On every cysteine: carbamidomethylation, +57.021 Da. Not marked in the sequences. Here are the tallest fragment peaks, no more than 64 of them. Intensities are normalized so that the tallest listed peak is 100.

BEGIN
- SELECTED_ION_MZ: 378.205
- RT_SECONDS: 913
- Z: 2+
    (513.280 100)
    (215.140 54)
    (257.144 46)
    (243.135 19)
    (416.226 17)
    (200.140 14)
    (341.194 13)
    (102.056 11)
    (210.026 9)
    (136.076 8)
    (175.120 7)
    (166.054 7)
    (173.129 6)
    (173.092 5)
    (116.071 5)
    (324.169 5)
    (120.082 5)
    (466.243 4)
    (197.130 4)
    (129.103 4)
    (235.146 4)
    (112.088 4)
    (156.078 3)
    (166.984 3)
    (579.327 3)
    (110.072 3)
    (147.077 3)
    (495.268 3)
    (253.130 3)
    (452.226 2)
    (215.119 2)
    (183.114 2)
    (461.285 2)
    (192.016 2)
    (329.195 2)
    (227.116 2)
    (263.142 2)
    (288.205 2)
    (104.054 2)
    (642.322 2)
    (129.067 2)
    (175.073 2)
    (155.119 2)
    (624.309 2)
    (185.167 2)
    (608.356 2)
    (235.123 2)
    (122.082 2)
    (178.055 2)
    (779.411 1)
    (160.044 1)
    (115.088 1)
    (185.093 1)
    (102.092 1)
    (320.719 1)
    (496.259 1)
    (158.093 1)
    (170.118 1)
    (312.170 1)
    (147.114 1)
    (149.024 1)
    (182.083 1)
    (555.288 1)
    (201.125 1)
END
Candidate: LEPSRPG
Probability correct: 99%
Mods: none
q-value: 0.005
Protein match: RRM domain-containing protein (AXG93_4324s1470, A0A176W012)
Position in protein: 428-434
Measured neutral mass: 754.395 Da
Termini: one end was not made by the enzyme
Identified fragments:
173.092: y2 +PG
329.195: y3 +R
416.226: y4 +S
513.280: y5 +P
257.144: y5++
642.322: y6 +E
243.135: b2 +LE
312.170: y3-NH3
495.268: y5-H2O
624.309: y6-H2O
215.140: a2
185.093: PS internal
341.194: PSR internal
102.056: E immonium
112.088: R-NH3 immonium

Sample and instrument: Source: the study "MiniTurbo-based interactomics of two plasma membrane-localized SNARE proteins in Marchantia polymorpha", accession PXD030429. The sample was obtained from Marchantia polymorpha. The peptides result from digestion with trypsin. How were the spectra acquired? On Q Exactive, using HCD.